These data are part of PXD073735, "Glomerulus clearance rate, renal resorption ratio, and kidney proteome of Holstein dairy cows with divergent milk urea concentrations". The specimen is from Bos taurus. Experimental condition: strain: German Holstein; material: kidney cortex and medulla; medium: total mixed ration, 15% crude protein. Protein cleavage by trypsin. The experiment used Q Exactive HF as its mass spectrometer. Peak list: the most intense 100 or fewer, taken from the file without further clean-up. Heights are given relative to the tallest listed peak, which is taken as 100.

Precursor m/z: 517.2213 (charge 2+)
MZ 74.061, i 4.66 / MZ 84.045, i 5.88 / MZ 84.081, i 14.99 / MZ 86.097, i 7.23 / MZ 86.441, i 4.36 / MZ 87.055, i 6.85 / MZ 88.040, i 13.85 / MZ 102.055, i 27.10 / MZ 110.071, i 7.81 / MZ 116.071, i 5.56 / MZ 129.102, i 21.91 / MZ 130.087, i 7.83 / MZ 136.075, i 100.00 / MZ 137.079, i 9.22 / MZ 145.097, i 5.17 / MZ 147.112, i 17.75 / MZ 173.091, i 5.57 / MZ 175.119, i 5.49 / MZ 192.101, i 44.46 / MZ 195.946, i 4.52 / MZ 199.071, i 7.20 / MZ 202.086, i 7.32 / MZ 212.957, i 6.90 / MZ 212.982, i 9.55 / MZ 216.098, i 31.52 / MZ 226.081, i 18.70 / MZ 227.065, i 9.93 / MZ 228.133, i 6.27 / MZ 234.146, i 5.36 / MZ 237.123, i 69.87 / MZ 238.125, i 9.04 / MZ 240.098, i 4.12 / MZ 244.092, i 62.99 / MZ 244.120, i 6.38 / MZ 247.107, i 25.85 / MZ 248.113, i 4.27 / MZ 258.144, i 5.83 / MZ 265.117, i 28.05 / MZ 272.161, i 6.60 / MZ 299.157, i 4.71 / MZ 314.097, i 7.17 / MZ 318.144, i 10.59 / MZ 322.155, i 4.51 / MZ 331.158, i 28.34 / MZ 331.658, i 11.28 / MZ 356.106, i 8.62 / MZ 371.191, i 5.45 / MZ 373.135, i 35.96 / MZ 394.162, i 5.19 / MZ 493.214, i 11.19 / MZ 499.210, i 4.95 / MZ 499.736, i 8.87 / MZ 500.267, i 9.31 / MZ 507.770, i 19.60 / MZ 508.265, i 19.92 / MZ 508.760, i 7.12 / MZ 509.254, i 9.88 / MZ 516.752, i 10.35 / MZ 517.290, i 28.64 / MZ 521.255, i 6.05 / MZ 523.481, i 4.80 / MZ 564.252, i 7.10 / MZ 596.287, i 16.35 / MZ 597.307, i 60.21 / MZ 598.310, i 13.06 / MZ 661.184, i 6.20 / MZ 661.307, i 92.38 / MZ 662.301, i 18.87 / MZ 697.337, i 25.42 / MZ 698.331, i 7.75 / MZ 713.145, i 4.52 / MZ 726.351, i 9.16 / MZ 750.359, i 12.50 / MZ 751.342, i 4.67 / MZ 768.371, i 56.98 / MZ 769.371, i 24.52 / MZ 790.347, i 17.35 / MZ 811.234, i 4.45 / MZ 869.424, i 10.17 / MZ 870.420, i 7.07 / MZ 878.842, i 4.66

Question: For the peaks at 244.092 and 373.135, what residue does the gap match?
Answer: The step is 129.043; glutamate (E) has residue mass 129.043 and matches it.

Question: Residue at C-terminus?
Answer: Arginine (R).

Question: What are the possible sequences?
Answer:
1) GGEEPAGGGM(+15.99)R	99%

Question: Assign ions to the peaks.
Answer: 84.05 is imm(E-18) | 87.06 is a2 | 102.06 is imm(E) | 175.12 is y1 | 216.10 is a3 | 226.08 is b3-18 | 244.09 is b3 | 299.16 is y7-64^2 | 322.16 is y2 | 331.16 is y7^2 | 331.66 is y7^2 isotope | 373.14 is b4 | 493.21 is y5 | 564.25 is y6 | 597.31 is y7-64 | 598.31 is y7-64 isotope | 661.31 is y7 | 726.35 is y8-64 | 790.35 is y8